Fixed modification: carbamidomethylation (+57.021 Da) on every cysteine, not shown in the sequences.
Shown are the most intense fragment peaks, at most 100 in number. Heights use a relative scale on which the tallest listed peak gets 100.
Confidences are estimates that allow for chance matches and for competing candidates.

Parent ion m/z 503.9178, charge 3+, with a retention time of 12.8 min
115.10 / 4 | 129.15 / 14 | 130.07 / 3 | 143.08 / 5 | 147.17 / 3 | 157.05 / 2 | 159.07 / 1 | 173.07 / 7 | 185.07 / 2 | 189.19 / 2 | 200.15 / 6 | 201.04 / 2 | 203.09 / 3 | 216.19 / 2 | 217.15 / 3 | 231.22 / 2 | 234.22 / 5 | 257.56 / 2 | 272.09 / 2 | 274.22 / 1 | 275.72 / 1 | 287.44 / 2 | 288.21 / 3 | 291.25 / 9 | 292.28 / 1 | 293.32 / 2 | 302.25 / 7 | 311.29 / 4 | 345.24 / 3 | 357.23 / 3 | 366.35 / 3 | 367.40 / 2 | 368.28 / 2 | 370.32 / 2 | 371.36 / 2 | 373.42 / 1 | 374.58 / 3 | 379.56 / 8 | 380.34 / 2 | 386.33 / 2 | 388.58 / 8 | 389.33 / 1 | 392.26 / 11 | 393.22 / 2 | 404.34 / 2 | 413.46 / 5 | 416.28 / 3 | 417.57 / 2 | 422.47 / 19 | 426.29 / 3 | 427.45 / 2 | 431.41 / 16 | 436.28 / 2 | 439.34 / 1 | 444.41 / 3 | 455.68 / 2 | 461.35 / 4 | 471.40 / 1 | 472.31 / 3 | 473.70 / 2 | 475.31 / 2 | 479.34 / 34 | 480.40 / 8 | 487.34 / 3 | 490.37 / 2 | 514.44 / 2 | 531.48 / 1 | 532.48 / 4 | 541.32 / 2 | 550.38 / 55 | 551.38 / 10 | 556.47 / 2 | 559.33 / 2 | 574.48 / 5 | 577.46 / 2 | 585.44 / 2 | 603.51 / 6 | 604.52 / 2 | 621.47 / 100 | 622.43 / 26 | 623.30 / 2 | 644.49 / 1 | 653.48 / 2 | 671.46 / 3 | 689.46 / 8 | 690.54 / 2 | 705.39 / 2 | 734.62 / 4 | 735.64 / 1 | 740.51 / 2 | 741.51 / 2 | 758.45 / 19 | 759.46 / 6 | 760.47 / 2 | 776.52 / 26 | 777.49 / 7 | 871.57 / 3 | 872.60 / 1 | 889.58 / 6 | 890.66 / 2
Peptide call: AKSEASDSIAASTGSK
Estimated confidence: 0.99
Other contenders: n/a
Mods: none
Calculated mass: 1508.7318 Da
Error: -0.2 ppm
Backbone bonds with an ion: 13 of 15
Observed mass: 1508.732 Da
Interpreted peaks:
621.47 y7+
550.38 y6+
479.34 y5+
776.52 b8+
622.43 y7+ isotope
758.45 b8-H2O+
129.15 y1-H2O+
392.26 y4+
551.38 y6+ isotope
291.25 y3+
480.40 y5+ isotope
689.46 b7+
777.49 b8+ isotope
889.58 b9+
759.46 b8-H2O+ isotope
200.15 b2+
234.22 y2+
574.48 b6+
734.62 y8+
461.35 y5-H2O+
487.34 b5+
416.28 b4+
147.17 y1+
890.66 b9+ isotope
690.54 b7+ isotope
393.22 y4+ isotope
735.64 y8+ isotope

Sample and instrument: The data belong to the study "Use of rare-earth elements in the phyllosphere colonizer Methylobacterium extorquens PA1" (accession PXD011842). Material from Methylorubrum extorquens PA1 was analysed. The sample: strain: PA1; material: bacterial cells. Proteolysis was carried out with trypsin. MS/MS on Orbitrap Fusion, fragmentation by HCD. Expect fragment mass errors of up to 0.5 m/z.